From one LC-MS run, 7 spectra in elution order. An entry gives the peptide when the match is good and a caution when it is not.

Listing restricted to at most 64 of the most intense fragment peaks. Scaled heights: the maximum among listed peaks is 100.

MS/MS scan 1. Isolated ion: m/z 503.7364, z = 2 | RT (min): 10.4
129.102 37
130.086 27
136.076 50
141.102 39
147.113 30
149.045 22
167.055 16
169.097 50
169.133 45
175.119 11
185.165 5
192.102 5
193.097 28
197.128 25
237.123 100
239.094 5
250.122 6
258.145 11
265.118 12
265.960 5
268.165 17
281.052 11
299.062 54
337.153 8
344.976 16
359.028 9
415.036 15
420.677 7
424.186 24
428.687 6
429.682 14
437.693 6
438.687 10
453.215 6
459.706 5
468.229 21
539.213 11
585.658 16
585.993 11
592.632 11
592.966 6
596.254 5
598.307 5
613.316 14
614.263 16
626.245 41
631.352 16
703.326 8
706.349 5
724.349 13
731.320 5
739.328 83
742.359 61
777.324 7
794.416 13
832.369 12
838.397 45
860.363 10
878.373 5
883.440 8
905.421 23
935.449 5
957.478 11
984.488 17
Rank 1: none found

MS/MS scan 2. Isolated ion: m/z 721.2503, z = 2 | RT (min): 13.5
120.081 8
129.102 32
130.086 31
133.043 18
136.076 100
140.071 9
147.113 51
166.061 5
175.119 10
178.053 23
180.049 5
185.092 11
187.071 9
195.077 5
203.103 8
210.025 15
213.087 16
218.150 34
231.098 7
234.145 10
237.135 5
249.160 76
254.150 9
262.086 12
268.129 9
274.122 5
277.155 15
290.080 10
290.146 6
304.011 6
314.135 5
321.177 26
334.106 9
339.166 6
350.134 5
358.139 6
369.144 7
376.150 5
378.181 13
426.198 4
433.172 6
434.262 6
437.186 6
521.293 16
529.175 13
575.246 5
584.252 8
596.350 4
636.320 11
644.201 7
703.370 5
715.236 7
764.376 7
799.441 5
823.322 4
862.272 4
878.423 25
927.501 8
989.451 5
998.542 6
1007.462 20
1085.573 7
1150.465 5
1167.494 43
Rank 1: ETYGEM(ox)ADC(triox)C(cam)AK
Assignment confidence: fairly confident
Not ruled out: nothing close
Error: +1.2 ppm
Matched intensity: 42%
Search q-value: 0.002
From protein: Albumin (ALB, P02768)
Residues: 106-117
What each peak is: {"y1": 147.113, "y2": 218.150, "y3": 378.181, "y4": 529.175, "y5": 644.201, "y6": 715.236, "y7": 862.272, "b2": 231.098, "y1-H2O": 129.102, "y1-NH3": 130.086, "b2-H2O": 213.087, "b3-H2O": 376.150, "b4-H2O": 433.172, "a2": 203.103, "int. GEM(ox)": 334.106, "int. YGE": 350.134, "Imm-C(cam)": 133.043, "Imm-Y": 136.076}

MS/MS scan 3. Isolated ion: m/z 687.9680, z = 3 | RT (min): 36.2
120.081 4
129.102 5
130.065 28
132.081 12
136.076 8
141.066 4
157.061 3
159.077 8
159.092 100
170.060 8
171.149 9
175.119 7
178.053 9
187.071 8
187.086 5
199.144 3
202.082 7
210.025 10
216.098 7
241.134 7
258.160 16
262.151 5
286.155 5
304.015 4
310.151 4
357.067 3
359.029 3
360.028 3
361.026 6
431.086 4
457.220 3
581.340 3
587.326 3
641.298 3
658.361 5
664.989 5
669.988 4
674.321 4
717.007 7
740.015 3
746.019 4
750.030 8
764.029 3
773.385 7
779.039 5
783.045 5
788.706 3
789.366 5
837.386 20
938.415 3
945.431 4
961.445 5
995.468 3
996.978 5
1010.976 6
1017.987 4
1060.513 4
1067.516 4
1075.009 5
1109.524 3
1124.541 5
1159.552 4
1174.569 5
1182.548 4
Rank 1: GESDPAYQQYQDAANNLR and a sodium ion in place of a proton (+21.982 Da), position not fixed by the fragments
Assignment confidence: tentative
Not ruled out: nothing close
What each peak is: {"y1": 175.119, "y5": 587.326, "y6": 658.361, "y14++": 837.386, "y16++": 938.415, "b2": 187.071, "a2": 159.077, "Imm-Y": 136.076}

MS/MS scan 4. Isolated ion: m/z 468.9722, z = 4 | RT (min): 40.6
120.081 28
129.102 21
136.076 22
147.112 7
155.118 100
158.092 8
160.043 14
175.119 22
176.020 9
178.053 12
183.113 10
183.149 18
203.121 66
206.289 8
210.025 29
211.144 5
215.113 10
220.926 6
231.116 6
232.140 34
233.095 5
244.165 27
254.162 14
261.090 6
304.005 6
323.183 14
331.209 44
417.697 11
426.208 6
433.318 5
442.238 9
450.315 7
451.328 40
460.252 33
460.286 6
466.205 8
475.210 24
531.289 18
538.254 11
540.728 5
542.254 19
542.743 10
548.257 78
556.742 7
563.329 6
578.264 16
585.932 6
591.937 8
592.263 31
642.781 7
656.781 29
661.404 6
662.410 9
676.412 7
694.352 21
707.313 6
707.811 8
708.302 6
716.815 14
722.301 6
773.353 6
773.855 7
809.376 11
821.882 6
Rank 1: VMPIC(cam)LPSKDYAEVGR + a calcium ion in place of two protons (+37.947 Da) (site open)
Assignment confidence: fairly confident
Not ruled out: nothing close
From protein: Haptoglobin (HP, P00738)
Residues: 262-277
What each peak is: {"y1": 175.119, "y2": 232.140, "y3": 331.209, "y4": 460.252, "y5": 531.289, "y6": 694.352, "y12++": 716.815, "y13++": 773.353, "y14++": 821.882, "y14+++": 548.257, "y15+++": 591.937, "b2": 231.116, "b12++": 707.313, "y1-NH3": 158.092, "y2-NH3": 215.113, "y4-H2O": 442.238, "y12-H2O++": 707.811, "y12-NH3++": 708.302, "a2": 203.121, "int. PI-CO": 183.149, "int. PI": 211.144, "Imm-Y": 136.076, "y13++ isotope": 773.855}

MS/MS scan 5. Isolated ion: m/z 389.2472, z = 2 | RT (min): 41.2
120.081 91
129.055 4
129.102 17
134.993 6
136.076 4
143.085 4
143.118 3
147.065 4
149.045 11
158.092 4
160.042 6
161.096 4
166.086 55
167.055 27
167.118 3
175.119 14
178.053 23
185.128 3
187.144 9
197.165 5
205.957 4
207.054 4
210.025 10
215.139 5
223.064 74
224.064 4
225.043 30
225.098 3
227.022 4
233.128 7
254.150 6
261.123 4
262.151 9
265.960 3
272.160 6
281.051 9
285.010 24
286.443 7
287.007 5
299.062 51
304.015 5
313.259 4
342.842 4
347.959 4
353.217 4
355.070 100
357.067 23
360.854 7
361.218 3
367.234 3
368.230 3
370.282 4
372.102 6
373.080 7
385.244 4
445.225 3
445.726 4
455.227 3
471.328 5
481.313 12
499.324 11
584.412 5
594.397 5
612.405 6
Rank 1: none found

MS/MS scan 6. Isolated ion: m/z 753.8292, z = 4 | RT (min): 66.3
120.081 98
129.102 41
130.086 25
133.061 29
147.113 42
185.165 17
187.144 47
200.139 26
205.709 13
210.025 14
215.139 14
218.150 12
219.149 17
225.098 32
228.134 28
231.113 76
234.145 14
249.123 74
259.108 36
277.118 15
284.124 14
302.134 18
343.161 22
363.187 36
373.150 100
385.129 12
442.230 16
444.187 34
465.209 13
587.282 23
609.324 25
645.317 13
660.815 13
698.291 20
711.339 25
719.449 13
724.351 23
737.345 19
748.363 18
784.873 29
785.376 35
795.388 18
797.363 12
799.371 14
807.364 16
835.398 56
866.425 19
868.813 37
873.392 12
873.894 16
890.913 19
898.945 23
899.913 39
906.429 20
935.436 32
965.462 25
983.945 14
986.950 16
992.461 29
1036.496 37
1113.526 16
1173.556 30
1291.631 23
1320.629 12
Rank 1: SHC(cam)IAEVENDEMPADLPSLAADFVESK with a calcium ion in place of two protons (+37.947 Da); the site is not settled
Assignment confidence: fairly confident
Not ruled out: nothing close
From protein: Albumin (ALB, P02768)
Residues: 311-337
What each peak is: {"y1": 147.113, "y2": 234.145, "y3": 363.187, "y5": 609.324, "y6": 724.351, "y7": 795.388, "y8": 866.425, "y15++": 799.371, "b2": 225.098, "b3": 385.129, "b6": 698.291, "b7": 797.363, "b15++": 868.813, "y1-H2O": 129.102, "y1-NH3": 130.086, "int. VEN": 343.161, "Imm-F": 120.081}

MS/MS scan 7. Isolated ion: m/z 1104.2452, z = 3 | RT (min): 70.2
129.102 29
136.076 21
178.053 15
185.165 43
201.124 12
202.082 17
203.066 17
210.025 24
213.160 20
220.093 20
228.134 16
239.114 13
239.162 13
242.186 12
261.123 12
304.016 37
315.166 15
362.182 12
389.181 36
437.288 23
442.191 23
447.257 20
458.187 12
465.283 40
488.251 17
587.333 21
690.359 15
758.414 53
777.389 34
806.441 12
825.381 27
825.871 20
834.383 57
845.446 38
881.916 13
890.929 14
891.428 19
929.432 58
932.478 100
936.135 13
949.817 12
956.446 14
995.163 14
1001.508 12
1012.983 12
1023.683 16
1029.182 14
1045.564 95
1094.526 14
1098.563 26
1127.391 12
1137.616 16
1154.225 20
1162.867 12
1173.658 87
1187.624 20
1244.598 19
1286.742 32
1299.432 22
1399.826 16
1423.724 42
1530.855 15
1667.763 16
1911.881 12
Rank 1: IITHPNFNGN(deam)TLDNDIMLIKLSSPATLNSR
Assignment confidence: doubtful
Not ruled out: IITHPNFN(deam)GNTLDNDIMLIKLSSPATLNSR (doubtful); IITHPNFNGNTLDN(deam)DIMLIKLSSPATLNSR (doubtful); IITHPN(deam)FNGNTLDNDIMLIKLSSPATLNSR (doubtful)
Positional isomers that this scan does not fully resolve.
From protein: Trypsin (P00761)
Residues: 78-107
What each peak is, assuming the first: {"y7": 758.414, "y8": 845.446, "y9": 932.478, "y10": 1045.564, "y11": 1173.658, "y11++": 587.333, "y12": 1286.742, "y13": 1399.826, "y14": 1530.855, "y22++": 1187.624, "y26++": 1423.724, "y27+++": 995.163, "b4": 465.283, "b15": 1667.763, "b15++": 834.383, "b16++": 890.929, "b17": 1911.881, "b17++": 956.446, "b18++": 1012.983, "b15-H2O++": 825.381, "b15-NH3++": 825.871, "b16-H2O++": 881.916, "a4": 437.288, "parent-NH3+++": 1098.563, "int. LS": 201.124, "int. NS": 202.082, "int. LN": 228.134, "int. TH": 239.114, "int. IK": 242.186, "int. LNS": 315.166, "int. LDND": 458.187, "b16++ isotope": 891.428}

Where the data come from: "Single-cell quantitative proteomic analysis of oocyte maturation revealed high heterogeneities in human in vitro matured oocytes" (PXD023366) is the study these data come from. Taxonomy: Homo sapiens. The sample was digested using trypsin. Which instrument and fragmentation? Q Exactive HF and HCD.